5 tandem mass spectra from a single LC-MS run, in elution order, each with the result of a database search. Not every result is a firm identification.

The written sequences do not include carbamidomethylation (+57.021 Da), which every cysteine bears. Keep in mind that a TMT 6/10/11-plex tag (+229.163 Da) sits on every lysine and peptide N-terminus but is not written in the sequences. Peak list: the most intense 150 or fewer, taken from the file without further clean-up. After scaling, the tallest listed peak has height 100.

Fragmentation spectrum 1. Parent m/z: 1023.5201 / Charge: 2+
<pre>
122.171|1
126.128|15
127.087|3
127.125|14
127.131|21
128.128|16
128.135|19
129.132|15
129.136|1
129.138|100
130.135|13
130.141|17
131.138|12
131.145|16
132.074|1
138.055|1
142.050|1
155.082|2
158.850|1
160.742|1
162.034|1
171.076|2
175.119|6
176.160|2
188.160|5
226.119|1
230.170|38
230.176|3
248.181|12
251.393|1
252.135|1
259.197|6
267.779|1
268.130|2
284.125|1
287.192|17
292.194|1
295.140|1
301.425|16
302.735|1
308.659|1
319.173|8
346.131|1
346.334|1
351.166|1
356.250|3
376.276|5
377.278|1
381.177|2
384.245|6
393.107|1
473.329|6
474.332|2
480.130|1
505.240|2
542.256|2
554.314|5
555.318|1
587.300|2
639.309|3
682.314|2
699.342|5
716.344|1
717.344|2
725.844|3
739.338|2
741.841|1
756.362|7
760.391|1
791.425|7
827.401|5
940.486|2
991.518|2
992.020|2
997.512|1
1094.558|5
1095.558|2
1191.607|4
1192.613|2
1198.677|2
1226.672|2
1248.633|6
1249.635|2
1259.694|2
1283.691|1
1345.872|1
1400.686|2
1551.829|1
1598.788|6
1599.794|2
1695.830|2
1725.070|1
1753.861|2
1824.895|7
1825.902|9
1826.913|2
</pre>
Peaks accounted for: 175.119 -> y1, 319.173 -> y3, 505.240 -> y5, 699.342 -> y7, 756.362 -> y8, 827.401 -> y9, 940.486 -> y10, 997.512 -> y11, 1094.558 -> y12, 1191.607 -> y13, 1248.633 -> y14, 287.192 -> b1, 384.245 -> b2, 554.314 -> b4, 682.314 -> y7-17, 739.338 -> y8-17, 587.300 -> y13-18^2, 1598.788 -> y18-64, 791.425 -> b7-64, 1226.672 -> b12-64, 1283.691 -> b13-64, 259.197 -> a1, 356.250 -> a2, 991.518 -> precursor-64^2, 226.119 -> AGP internal, 252.135 -> GPP internal, 268.130 -> PP(+15.99)G internal, 284.125 -> PGE internal, 381.177 -> PPGE internal, 230.170 -> whole tag, 126.128 -> tag reporter, 127.125 -> tag reporter, 127.131 -> tag reporter, 128.128 -> tag reporter, 128.135 -> tag reporter, 129.132 -> tag reporter, 129.136 -> tag reporter, 129.138 -> tag reporter, 130.135 -> tag reporter, 130.141 -> tag reporter, 131.138 -> tag reporter, 131.145 -> tag reporter, 555.318 -> b4 isotope, 992.020 -> precursor-64^2 isotope, 1095.558 -> y12 isotope, 1192.613 -> y13 isotope, 1249.635 -> y14 isotope, 1599.794 -> y18-64 isotope
Sequences that fit:
- GPP(+15.99)GPM(+15.99)GPPGLAGPPGESGR	moderate
- GPP(+15.99)GP(+15.99)MGPPGLAGPPGESGR	very weak
The fragments leave the site open.

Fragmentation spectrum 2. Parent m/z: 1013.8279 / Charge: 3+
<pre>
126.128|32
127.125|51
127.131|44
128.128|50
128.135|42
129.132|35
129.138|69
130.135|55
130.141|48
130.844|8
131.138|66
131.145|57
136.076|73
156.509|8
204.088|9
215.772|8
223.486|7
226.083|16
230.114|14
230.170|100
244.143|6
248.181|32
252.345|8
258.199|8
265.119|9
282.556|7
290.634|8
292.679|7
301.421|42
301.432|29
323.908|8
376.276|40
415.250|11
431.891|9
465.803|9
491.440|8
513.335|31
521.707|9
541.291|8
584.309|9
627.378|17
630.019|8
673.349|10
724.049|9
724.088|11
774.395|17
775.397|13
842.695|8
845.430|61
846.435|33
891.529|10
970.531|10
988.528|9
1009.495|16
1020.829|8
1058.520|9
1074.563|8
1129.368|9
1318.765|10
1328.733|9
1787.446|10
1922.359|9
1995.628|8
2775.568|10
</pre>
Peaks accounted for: 376.276 -> y1, 513.335 -> y2, 627.378 -> y3, 415.250 -> b2, 673.349 -> b5, 774.395 -> b6, 845.430 -> b7, 541.291 -> b4-18, 136.076 -> immonium Y, 230.170 -> whole tag, 126.128 -> tag reporter, 127.125 -> tag reporter, 127.131 -> tag reporter, 128.128 -> tag reporter, 128.135 -> tag reporter, 129.132 -> tag reporter, 129.138 -> tag reporter, 130.135 -> tag reporter, 130.141 -> tag reporter, 131.138 -> tag reporter, 131.145 -> tag reporter, 775.397 -> b6 isotope, 846.435 -> b7 isotope
Sequences that fit:
- NAGSNTAYTQNYTEEVEYFNHK with an M+1 precursor	strong
Source protein: Arrestin domain-containing protein 3 (Arrdc3, Q7TPQ9)
Residues: 64-85

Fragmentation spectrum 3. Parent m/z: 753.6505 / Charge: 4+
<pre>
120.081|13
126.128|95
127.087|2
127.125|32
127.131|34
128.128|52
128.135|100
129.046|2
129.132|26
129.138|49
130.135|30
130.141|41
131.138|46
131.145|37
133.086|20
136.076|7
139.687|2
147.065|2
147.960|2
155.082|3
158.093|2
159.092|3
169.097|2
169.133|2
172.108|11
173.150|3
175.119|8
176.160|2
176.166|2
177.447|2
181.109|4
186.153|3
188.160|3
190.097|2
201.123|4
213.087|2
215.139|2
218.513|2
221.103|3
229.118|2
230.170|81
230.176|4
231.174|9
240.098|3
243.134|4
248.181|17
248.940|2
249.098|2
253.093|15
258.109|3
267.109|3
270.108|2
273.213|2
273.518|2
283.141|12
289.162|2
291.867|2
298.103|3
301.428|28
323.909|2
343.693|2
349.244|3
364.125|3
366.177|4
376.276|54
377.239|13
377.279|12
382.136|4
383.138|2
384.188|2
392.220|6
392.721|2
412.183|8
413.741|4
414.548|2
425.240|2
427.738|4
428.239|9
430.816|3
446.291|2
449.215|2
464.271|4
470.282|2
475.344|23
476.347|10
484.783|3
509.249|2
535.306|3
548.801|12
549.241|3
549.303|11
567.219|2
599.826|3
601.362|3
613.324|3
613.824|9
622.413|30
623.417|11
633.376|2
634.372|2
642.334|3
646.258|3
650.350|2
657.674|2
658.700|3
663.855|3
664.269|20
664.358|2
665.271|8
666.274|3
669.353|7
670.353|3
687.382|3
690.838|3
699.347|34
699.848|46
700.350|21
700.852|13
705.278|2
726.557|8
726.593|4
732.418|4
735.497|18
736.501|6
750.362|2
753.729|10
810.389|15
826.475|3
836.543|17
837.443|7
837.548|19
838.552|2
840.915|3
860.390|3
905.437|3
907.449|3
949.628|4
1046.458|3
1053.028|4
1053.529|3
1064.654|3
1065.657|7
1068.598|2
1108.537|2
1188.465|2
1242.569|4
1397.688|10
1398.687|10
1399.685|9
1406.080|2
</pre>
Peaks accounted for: 376.276 -> y1, 475.344 -> y2, 622.413 -> y3, 735.497 -> y4, 836.543 -> y5, 949.628 -> y6, 1064.654 -> y7, 601.362 -> y8^2, 343.693 -> b4^2, 392.220 -> b5^2, 427.738 -> b6^2, 548.801 -> b8^2, 613.324 -> b9^2, 1397.688 -> b11, 699.347 -> b11^2, 669.353 -> b4-17, 837.443 -> b6-17, 690.838 -> b11-17^2, 270.108 -> GDP internal, 283.141 -> PGQ internal, 364.125 -> EHD-18 internal, 366.177 -> HDI internal, 382.136 -> EHD internal, 412.183 -> PGQE internal, 549.241 -> PGQEH internal, 664.269 -> PGQEHD internal, 120.081 -> immonium F, 230.170 -> whole tag, 126.128 -> tag reporter, 127.125 -> tag reporter, 127.131 -> tag reporter, 128.128 -> tag reporter, 128.135 -> tag reporter, 129.132 -> tag reporter, 129.138 -> tag reporter, 130.135 -> tag reporter, 130.141 -> tag reporter, 131.138 -> tag reporter, 131.145 -> tag reporter, 231.174 -> whole tag isotope, 377.279 -> y1 isotope, 392.721 -> b5^2 isotope, 428.239 -> b6^2 isotope, 476.347 -> y2 isotope, 549.303 -> b8^2 isotope, 613.824 -> b9^2 isotope, 623.417 -> y3 isotope, 665.271 -> PGQEHD internal isotope, 666.274 -> PGQEHD internal 2nd isotope, 670.353 -> b4-17 isotope, 699.848 -> b11^2 isotope, 700.350 -> b11^2 2nd isotope, 700.852 -> b11^2 3rd isotope, 736.501 -> y4 isotope, 837.548 -> y5 isotope, 838.552 -> y5 2nd isotope, 1065.657 -> y7 isotope, 1398.687 -> b11 isotope, 1399.685 -> b11 2nd isotope
Sequences that fit:
- RENGPALEEGDPGQEHDITLFVK with an M+2 precursor	strong
Source protein: Chloride intracellular channel protein 6 (Clic6, Q8BHB9)
Residues: 346-368

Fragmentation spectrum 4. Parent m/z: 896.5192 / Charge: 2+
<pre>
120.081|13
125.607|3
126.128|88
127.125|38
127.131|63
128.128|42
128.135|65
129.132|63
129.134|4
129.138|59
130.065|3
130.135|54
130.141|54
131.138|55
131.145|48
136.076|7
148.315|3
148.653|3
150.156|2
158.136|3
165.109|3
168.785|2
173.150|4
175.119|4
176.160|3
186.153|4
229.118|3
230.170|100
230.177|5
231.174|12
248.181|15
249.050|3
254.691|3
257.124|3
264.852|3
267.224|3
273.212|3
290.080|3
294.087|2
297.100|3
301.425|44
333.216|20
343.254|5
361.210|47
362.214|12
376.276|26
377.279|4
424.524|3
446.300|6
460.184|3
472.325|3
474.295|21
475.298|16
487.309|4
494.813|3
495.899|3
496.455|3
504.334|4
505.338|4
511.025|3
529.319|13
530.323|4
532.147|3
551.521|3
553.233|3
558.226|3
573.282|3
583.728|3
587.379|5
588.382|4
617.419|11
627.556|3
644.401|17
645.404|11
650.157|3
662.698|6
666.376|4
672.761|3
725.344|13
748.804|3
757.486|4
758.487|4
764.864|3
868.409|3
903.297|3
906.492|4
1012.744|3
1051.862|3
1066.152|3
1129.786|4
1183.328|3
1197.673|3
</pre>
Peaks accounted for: 376.276 -> y1, 504.334 -> y2, 617.419 -> y3, 906.492 -> y5, 361.210 -> b1, 474.295 -> b2, 587.379 -> b3, 644.401 -> b4, 757.486 -> b5, 487.309 -> y2-17, 333.216 -> a1, 446.300 -> a2, 230.170 -> whole tag, 126.128 -> tag reporter, 127.125 -> tag reporter, 127.131 -> tag reporter, 128.128 -> tag reporter, 128.135 -> tag reporter, 129.132 -> tag reporter, 129.134 -> tag reporter, 129.138 -> tag reporter, 130.135 -> tag reporter, 130.141 -> tag reporter, 131.138 -> tag reporter, 131.145 -> tag reporter, 231.174 -> whole tag isotope, 362.214 -> b1 isotope, 377.279 -> y1 isotope, 505.338 -> y2 isotope, 588.382 -> b3 isotope, 645.404 -> b4 isotope, 758.487 -> b5 isotope
Sequences that fit:
- MILGIQCELQK with an M+1 precursor	very strong
Source protein: Teneurin-1 (Tenm1, Q9WTS4)
Residues: 2480-2490

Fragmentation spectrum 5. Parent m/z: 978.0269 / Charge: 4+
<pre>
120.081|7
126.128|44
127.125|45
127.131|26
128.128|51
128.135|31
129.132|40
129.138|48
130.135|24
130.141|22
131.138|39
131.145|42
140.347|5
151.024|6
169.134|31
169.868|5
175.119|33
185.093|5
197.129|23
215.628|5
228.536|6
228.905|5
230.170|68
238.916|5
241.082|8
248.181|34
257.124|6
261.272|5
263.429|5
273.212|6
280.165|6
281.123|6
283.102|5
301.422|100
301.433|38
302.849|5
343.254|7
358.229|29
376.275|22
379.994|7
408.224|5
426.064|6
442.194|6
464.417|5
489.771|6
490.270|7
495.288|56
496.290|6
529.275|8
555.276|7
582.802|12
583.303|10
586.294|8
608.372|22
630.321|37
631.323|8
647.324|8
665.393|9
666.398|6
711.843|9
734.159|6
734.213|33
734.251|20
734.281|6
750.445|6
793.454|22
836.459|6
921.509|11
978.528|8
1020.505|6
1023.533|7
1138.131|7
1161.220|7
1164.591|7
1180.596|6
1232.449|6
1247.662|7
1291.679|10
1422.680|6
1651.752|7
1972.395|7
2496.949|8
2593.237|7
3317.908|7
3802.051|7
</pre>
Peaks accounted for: 175.119 -> y1, 529.275 -> y4, 630.321 -> y5, 358.229 -> b1, 495.288 -> b2, 608.372 -> b3, 665.393 -> b4, 793.454 -> b5, 921.509 -> b6, 489.771 -> b7^2, 1164.591 -> b9, 582.802 -> b9^2, 647.324 -> b10^2, 1422.680 -> b11, 711.843 -> b11^2, 257.124 -> QGA internal, 442.194 -> DTPQ internal, 555.276 -> PVTQE internal, 230.170 -> whole tag, 126.128 -> tag reporter, 127.125 -> tag reporter, 127.131 -> tag reporter, 128.128 -> tag reporter, 128.135 -> tag reporter, 129.132 -> tag reporter, 129.138 -> tag reporter, 130.135 -> tag reporter, 130.141 -> tag reporter, 131.138 -> tag reporter, 131.145 -> tag reporter, 490.270 -> b7^2 isotope, 496.290 -> b2 isotope, 583.303 -> b9^2 isotope, 631.323 -> y5 isotope, 666.398 -> b4 isotope
Sequences that fit:
- QHLGQQGADEEVIPVTQETVVLPIPVRDTPQER with an M+1 precursor	strong

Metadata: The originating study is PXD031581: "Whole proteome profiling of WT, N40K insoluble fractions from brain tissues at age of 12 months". Organism: Mus musculus. Recorded for this sample: run type: fraction series; material: hippocampus; time: 12 months of age; extract: RIPA-insoluble fraction (8 M urea, 2% SDS); tmt mix: wild type and N40K transgenic; fraction: 33. Enzyme: trypsin. Tandem mass spectra were obtained on Q Exactive HF by means of HCD fragmentation.